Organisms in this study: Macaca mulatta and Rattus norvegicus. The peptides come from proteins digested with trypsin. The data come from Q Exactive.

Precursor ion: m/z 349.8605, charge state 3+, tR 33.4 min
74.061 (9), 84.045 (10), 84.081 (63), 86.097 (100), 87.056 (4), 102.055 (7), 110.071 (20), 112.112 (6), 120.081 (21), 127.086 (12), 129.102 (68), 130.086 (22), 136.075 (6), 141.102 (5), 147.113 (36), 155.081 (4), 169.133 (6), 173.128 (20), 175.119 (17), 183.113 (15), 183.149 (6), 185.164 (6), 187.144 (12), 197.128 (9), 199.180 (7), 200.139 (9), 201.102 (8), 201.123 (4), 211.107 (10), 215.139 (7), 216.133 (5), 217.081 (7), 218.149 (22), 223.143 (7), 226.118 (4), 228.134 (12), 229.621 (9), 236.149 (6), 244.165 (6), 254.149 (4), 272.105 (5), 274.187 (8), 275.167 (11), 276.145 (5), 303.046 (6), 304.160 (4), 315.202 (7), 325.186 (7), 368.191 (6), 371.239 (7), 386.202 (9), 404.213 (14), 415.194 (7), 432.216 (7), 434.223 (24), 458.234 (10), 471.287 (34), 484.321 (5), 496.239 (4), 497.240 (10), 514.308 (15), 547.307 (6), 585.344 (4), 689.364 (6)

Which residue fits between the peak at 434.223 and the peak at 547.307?
Difference 113.084, in line with leucine or isoleucine (L/I) (residue mass 113.084).

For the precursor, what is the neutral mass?
Evaluating 3 × (m/z − 1.00728) gives 1046.560 Da.

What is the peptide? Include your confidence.
KSSTPLSEAK
Confidence in the match: high
Competing matches: none close

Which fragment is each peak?
86.097 immonium L/I | 129.102 y1-H2O | 84.081 immonium K-NH3 | 147.113 y1 | 434.223 y4 | 218.149 y2 | 130.086 y1-NH3 | 404.213 b4 | 84.045 immonium E-H2O | 200.139 y2-H2O | 386.202 b4-H2O | 74.061 y1^2+ | 102.055 immonium E | 547.307 y5 | 216.133 b2 | 201.123 y2-NH3

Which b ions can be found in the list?
b2 and b4.

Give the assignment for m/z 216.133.
The peak at m/z 216.133 belongs to b2, i.e. the first 2 residues (KS), charge 1+.